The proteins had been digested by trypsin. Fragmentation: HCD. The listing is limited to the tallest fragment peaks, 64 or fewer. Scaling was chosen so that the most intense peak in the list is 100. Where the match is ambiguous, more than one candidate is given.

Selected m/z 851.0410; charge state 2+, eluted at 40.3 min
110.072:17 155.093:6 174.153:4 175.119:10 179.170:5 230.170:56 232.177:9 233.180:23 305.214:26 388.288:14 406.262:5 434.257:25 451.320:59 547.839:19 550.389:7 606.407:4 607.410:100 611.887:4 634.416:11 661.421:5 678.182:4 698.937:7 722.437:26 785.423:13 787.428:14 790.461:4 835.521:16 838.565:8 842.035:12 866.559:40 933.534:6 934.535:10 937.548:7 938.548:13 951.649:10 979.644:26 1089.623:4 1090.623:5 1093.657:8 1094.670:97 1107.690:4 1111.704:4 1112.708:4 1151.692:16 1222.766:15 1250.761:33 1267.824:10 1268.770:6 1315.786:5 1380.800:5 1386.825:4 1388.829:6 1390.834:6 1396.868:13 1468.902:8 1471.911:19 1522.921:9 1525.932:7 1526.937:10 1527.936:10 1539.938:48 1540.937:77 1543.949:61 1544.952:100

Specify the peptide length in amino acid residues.
Number of residues: 7.

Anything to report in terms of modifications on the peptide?
Yes, as follows: a TMTpro tag on the N-terminus, a TMTpro tag on K2 and a TMTpro tag on K7.

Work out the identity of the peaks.
451.32 y1
550.39 y2
607.41 y3
722.44 y4
835.52 y5
1267.82 y6
634.42 y6++
434.26 b1
866.56 b2
979.64 b3
1094.67 b4
547.84 b4++
1151.69 b5
1250.76 b6
406.26 a1
838.57 a2
951.65 a3
1222.77 a6
842.04 p-H2O++
661.42 int. K[TMTpro]ID
305.21 whole tag

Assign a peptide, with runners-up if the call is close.
[TMTpro]-EK[TMTpro]IDGVK[TMTpro] [99%]

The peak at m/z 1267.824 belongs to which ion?
The peak at m/z 1267.824 comes from y6, that is, the last 6 residues (KIDGVK), charge 1+.

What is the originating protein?
Hemagglutinin (HA, A0A3G2CCQ6, Influenza A), residues 518 to 524.

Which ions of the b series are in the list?
b1, b2, b3, b4, b5 and b6.

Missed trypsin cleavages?
The missed-cleavage count is 1, with no cut after K2.